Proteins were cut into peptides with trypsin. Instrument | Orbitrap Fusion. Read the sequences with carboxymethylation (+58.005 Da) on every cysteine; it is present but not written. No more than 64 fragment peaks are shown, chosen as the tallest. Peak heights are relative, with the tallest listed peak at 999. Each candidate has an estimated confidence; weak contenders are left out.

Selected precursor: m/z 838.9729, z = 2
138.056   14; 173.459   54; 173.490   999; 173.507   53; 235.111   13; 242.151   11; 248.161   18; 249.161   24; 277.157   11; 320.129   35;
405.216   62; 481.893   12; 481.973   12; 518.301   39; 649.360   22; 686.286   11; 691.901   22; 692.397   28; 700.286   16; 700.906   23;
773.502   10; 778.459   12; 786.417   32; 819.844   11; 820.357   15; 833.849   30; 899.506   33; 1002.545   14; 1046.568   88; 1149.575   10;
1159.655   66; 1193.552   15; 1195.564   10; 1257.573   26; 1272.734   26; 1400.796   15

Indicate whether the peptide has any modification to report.
No, none to report.

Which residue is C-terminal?
K = lysine.

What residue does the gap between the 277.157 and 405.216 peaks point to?
For a gap of 128.059, the match is glutamine (Q), with residue mass 128.059.

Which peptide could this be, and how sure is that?
YLQIIFLHSNSITK, 0.99

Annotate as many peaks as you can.
- 248.161: y(2)
- 249.161: a(2)
- 277.157: b(2)
- 405.216: b(3)
- 518.301: b(4)
- 649.360: y(6)
- 691.901: y(12)-H2O++
- 692.397: y(12)-NH3++
- 700.906: y(12)++
- 778.459: b(6)
- 786.417: y(7)
- 899.506: y(8)
- 1046.568: y(9)
- 1159.655: y(10)
- 1272.734: y(11)
- 1400.796: y(12)

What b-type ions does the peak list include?
b2, b3, b4 and b6.